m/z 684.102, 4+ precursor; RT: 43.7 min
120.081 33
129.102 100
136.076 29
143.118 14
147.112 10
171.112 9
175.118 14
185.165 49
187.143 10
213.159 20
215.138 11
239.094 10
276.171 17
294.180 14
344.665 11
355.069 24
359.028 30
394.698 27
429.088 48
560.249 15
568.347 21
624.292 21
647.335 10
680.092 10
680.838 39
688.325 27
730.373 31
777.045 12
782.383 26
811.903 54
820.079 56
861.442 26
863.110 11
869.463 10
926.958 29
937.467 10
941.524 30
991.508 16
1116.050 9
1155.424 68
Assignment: FKLNSYKMVYVIKSEDYMYRR (prob. 99%)
Modifications: none | Molecular formula: C126H193N31O33S2 | Cleavages seen: 13 of 20 | Source protein: Paired amphipathic helix protein Sin3a (SIN3A, Q96ST3) | Residues: 1169-1189 | Taxon: Homo sapiens | Order not shown by the fragments: S5-K7, S14-D16, Y17-R20
Explained peaks:
175.118 y1
394.698 y5^2+
560.249 y8^2+
624.292 y9^2+
680.838 y10^2+
730.373 y11^2+
811.903 y12^2+
861.442 y13^2+
926.958 y14^2+
1116.050 y17^2+
782.383 y18^3+
820.079 y19^3+
647.335 y20^4+
276.171 b2
185.165 int(VI-28)
213.159 int(VI)
120.081 Imm-F
136.076 Imm-Y

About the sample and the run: Taxon: Homo sapiens. The protease here was trypsin. Precursors were fragmented using HCD.